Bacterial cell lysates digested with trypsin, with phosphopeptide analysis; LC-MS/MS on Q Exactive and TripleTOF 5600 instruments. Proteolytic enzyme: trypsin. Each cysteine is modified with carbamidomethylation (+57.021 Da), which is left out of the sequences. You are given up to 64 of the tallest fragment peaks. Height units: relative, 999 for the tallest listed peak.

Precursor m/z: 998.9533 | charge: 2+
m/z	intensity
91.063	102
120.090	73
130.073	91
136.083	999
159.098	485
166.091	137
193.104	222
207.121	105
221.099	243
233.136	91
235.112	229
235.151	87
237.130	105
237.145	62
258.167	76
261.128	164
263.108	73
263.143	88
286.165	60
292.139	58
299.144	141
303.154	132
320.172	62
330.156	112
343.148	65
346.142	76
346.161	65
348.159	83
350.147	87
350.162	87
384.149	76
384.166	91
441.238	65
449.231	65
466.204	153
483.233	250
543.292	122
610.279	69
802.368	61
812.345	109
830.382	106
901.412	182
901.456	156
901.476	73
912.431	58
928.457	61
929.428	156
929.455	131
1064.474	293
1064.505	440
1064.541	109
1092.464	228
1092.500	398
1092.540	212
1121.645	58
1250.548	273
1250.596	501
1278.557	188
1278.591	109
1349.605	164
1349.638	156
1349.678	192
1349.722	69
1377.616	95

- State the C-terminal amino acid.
  Residue: phenylalanine (F).

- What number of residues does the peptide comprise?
  Residues: 15.

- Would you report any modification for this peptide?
  No, none.

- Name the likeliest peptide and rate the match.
  YYRPYSVYWVYGYAF - 0.99

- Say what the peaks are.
  166.091 is y1, 237.130 is y2, 299.144 is a2, 466.204 is b3-NH3, 483.233 is b3, 812.345 is b6-H2O, 830.382 is b6, 901.456 is a7, 912.431 is b7-NH3, 929.455 is b7, 1064.505 is a8, 1092.500 is b8, 1250.596 is a9, 1278.591 is b9, 1349.678 is a10, 1377.616 is b10